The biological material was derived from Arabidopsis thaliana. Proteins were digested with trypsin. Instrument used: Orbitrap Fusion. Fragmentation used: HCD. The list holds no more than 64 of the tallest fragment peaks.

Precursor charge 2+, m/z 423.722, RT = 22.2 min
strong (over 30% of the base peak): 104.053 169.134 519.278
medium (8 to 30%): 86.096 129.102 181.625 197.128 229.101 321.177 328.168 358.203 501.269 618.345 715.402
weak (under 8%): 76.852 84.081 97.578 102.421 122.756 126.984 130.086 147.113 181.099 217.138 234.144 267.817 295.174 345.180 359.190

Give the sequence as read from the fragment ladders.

The precursor ion (m/z 423.722, charge 2+) has a neutral mass of 845.429 Da.

y series | from C-terminus | start H2O + H+ (19.018):
y1 147.113: +128.095 = K
y2 234.144: +87.031 = S
y3 321.177: +87.033 = S
y5 519.278: +198.101 = possibly P + T
y6 618.345: +99.067 = V
y7 715.402: +97.057 = P
Subtracting the last y ion from MH+: 131.03 = M

From the N-terminus, the b series, with one proton (1.007) as its origin:
b2 229.101: +228.094 = possibly D + L/I, or E + V, or M + P, or N + N
b3 328.168: +99.067 = V

Sequence with mass gaps: MPV{198.101}SSK.

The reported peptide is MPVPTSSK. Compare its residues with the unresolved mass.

The gap of 198.101 is PT, calculated 198.100.
The whole peptide comes to 845.432 Da, against 845.429 measured.

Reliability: very strong
Fragment matches: y_1 (147.113), y_2 (234.144), y_3 (321.177), y_5 (519.278), y_6 (618.345), y_7 (715.402), y_7^2+ (358.203), b_2 (229.101), b_3 (328.168), y_1-H2O (129.102), y_1-NH3 (130.086), y_5-H2O (501.269), internal-PV-CO (169.134), internal-PV (197.128), imm K-NH3 (84.081), imm M (104.053)